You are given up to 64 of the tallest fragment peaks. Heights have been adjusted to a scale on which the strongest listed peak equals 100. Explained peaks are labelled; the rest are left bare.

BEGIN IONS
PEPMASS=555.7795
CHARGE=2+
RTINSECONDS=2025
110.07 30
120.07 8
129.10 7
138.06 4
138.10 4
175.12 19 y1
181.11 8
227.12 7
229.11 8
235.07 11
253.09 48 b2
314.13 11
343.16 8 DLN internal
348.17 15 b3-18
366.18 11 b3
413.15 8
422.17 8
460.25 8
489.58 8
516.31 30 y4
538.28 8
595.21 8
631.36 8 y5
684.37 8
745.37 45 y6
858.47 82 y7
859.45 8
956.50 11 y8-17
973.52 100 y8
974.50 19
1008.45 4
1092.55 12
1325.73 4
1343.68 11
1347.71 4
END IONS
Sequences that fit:
#1 HDLNDLIDR 0.99
PTMs: none
Monoisotopic mass: 1109.5465 Da
Precursor mass error: -1.9 ppm
Bond coverage: 6 of 8
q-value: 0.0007
Measured neutral mass: 1109.544 Da
Stretches of unproven order: L6-D8

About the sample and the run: Enzymatic digestion was performed using trypsin.